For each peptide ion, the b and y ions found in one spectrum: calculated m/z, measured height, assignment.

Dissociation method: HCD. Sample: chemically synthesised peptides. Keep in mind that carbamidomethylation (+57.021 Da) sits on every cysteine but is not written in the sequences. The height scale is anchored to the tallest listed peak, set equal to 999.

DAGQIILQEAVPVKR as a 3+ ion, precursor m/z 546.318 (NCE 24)
<peaks>
175.12 30 y1
187.07 579 b2
244.09 124 b3
250.17 59 y4^2
299.71 27 y5^2
303.21 8 y2
335.22 17 y6^2
372.15 359 b4
399.75 25 y7^2
402.28 4 y3
463.77 148 y8^2
485.24 161 b5
499.34 204 y4
520.32 431 y9^2
576.86 999 y10^2
598.32 30 b6
598.40 33 y5
633.40 975 y11^2
669.44 41 y6
697.43 145 y12^2
711.40 8 b7
725.94 909 y13^2
731.92 2 b14^2
761.46 12 y14^2
798.48 47 y7
839.46 4 b8
926.54 34 y8
968.50 4 b9
1039.63 23 y9
1152.71 6 y10
1265.79 2 y11
</peaks>

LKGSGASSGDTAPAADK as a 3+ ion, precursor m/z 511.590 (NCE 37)
<peaks>
147.11 87 y1
242.19 54 b2
251.14 261 y5^2
257.65 5 b6^2
262.14 173 y2
286.66 13 y6^2
299.21 7 b3
333.18 234 y3
386.24 5 b4
404.21 198 y4
430.71 13 b10^2
443.26 16 b5
481.23 17 b11^2
501.27 999 y5
510.24 3 y11^2
514.30 80 b6
516.75 2 b12^2
572.30 203 y6
601.33 49 b7
673.35 116 y7
688.36 22 b8
710.34 4 y16^2
745.38 21 b9
788.38 45 y8
845.40 55 y9
860.41 69 b10
932.43 14 y10
961.46 20 b11
1019.46 3 y11
1032.50 7 b12
</peaks>

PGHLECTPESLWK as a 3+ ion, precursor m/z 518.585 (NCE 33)
<peaks>
147.11 281 y1
155.08 59 b2
267.64 295 b5^2
292.14 302 b3
333.19 273 y2
347.65 294 b6^2
380.21 520 y6^2
398.18 19 b7^2
405.22 180 b4
430.73 35 y7^2
446.28 38 y3
533.31 277 y4
534.27 304 b5
554.74 22 b10^2
694.30 193 b6
759.40 999 y6
795.35 94 b7
860.45 77 y7
1020.48 39 y8
</peaks>

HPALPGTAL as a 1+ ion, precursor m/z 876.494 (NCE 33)
<peaks>
203.14 16 y2
235.12 902 b2
304.19 37 y3
306.16 376 b3
361.21 18 y4
419.24 637 b4
458.26 999 y5
571.34 320 y6
674.36 23 b7
739.43 102 y8
745.40 94 b8
</peaks>

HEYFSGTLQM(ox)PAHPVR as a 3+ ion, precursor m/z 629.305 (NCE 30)
<peaks>
175.12 117 y1
254.65 108 y4^2
267.11 376 b2
338.70 163 y6^2
371.24 397 y3
411.67 40 b7^2
412.22 98 y7^2
468.22 40 b8^2
508.30 171 y4
532.79 32 y9^2
577.24 34 b4
579.34 40 y5
605.76 37 b10^2
655.34 106 y12^2
676.39 999 y6
728.87 84 y13^2
758.34 29 b13^2
810.40 89 y14^2
822.34 238 b7
823.42 150 y7
874.92 40 y15^2
935.43 167 b8
951.48 95 y8
1063.48 112 b9
1210.52 50 b10
</peaks>

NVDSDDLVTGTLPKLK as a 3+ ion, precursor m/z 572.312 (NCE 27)
<peaks>
147.11 70 y1
214.12 173 b2
260.20 36 y2
329.15 23 b3
429.28 92 y8^2
478.81 26 y9^2
485.34 166 y4
535.35 25 y10^2
592.87 42 y11^2
598.43 32 y5
646.23 28 b6
650.38 52 y12^2
693.90 165 y13^2
699.48 57 y6
751.41 999 y14^2
756.50 175 y7
759.32 53 b7
800.94 77 y15^2
857.55 456 y8
858.38 11 b8
956.61 131 y9
1184.72 10 y11
</peaks>